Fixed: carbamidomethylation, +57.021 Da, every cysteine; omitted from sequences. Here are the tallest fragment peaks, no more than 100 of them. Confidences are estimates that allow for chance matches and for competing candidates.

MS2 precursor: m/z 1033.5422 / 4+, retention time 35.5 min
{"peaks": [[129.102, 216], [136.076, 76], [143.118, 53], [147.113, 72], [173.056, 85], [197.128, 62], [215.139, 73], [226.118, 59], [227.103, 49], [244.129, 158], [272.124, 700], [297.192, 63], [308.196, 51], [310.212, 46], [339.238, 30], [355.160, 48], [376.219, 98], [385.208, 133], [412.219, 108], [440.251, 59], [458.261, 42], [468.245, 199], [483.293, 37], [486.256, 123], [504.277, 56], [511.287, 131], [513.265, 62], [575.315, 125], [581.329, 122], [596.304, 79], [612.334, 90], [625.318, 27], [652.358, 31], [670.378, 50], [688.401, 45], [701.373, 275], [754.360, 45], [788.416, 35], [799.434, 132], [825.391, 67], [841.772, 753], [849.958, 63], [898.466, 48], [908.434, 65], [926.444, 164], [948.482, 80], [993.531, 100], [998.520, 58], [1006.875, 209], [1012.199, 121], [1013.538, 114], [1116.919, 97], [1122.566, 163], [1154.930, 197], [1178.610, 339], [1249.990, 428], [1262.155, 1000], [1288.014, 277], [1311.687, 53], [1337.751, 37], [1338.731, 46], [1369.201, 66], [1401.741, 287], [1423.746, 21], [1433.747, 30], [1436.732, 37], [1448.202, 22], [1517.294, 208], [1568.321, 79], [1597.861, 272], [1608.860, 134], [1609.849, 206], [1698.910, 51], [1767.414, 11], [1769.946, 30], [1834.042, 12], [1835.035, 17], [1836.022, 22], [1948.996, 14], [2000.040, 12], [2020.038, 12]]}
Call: DGVLTLANNVTPAKDVPPLSETEATPVPIKDMEIAQTQK [0.99]
Modifications: none; Calculated mass: 4130.1457 Da; Intensity explained: 69%; Backbone bonds with an ion: 22 of 38; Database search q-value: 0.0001; Organism: Homo sapiens; Measured neutral mass: 4130.140 Da; Residues the ladder does not order: D1-G2, L6-A7, V10-T11, P12-K14, P17-E21, T22-E23, P26-V27, P28-I29, K30-D31, M32-E33, T37-Q38
Peaks accounted for: 1262.16 y23^2, 841.77 y23^3, 272.12 b3, 1178.61 b12-17, 1401.74 y12, 701.37 y12^2, 1597.86 y14, 129.10 y1-18, 1517.29 y28^2, 468.25 b5-18, 244.13 a3, 1608.86 b16, 385.21 b4, 799.43 y14^2, 511.29 int(PAKDV), 575.32 y5, 486.26 b5, 581.33 b6-18, 412.22 int(NVTP), 993.53 b20-17^2, 376.22 y3, 173.06 b2, 948.48 y8, 596.30 y10^2, 215.14 int(LT), 147.11 y1, 1369.20 y25^2, 297.19 int(PAK), 849.96 y15^2, 197.13 int(VP), 440.25 int(KDVP), 504.28 y4, 1311.69 y24^2, 1698.91 y15, 308.20 int(PPL), 670.38 b7, 898.47 b9, 310.21 int(VPI), 688.40 y6, 458.26 a5, 339.24 int(PIK), 1769.95 y16, 625.32 int(PPLSET), 2000.04 y18

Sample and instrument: The sample was prepared from Homo sapiens. The protease used was trypsin. MS/MS fragmentation: HCD.